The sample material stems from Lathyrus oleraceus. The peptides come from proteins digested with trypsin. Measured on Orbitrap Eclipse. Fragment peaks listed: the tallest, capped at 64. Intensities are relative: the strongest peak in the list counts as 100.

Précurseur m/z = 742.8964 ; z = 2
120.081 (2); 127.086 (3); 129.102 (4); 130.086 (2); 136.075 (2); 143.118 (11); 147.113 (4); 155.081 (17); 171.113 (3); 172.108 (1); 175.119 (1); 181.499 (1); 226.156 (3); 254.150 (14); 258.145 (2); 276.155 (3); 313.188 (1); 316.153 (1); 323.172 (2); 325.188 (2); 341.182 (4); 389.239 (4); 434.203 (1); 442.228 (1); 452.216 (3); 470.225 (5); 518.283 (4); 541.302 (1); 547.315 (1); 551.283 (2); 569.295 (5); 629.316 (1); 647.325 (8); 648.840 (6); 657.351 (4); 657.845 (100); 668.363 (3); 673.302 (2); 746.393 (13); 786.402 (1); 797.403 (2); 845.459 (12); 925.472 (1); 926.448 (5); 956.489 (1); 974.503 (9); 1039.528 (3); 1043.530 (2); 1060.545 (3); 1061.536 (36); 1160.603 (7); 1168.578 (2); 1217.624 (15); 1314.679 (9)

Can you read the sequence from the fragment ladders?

Since the precursor at m/z 742.8964 has charge 2+, its neutral mass is 1483.778 Da.

y ladder, read from the C-terminal end, beginning with water plus a proton (19.018):
y1 147.113: +128.095 = K
y2 276.155: +129.042 = E
y3 389.239: +113.084 = L/I
y4 518.283: +129.044 = E
y5 647.325: +129.042 = E
y6 746.393: +99.068 = V
y7 845.459: +99.066 = V
y8 974.503: +129.044 = a gap consistent with E
y9 1061.536: +87.033 = S
y10 1160.603: +99.067 = V
y11 1217.624: +57.021 = G
y12 1314.679: +97.055 = P
Difference between MH+ and the last y ion: 170.11 = a gap that may be A + V, or G + L/I (this step gives no order)

b series | from N-terminus | start H+ (1.007):
b2 171.113: +170.106 = a gap that may be A + V, or G + L/I (this step gives no order)
b4 325.188: +154.075 = a gap that may be G + P (this step gives no order)

Reading, N- to C-terminus: <gap 170.106>PGVS<gap 129.044>VVEELEK (unresolved stretches are given as masses). Each L may be isoleucine.

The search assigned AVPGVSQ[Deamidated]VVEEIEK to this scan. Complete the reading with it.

AV weighs 170.106, for the gap of 170.106.
Q[Deamidated] weighs 129.043, for the gap of 129.044.
The peptide's calculated mass is 1483.777 Da.

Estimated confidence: 0.99
Matched peaks: {"147.113": "y1", "276.155": "y2", "389.239": "y3", "518.283": "y4", "647.325": "y5", "746.393": "y6", "845.459": "y7", "974.503": "y8", "1061.536": "y9", "1160.603": "y10", "1217.624": "y11", "1314.679": "y12", "657.845": "y12 2+", "171.113": "b2", "325.188": "b4", "129.102": "y1-H2O", "130.086": "y1-NH3", "258.145": "y2-H2O", "629.316": "y5-H2O", "956.489": "y8-H2O", "1043.530": "y9-H2O", "648.840": "y12-H2O 2+", "143.118": "a2", "127.086": "int PG-CO", "155.081": "int PG", "254.150": "int VPG", "316.153": "int VSQ[Deamidated]", "341.182": "int PGVS", "470.225": "int PGVSQ[Deamidated]", "569.295": "int PGVSQ[Deamidated]V"}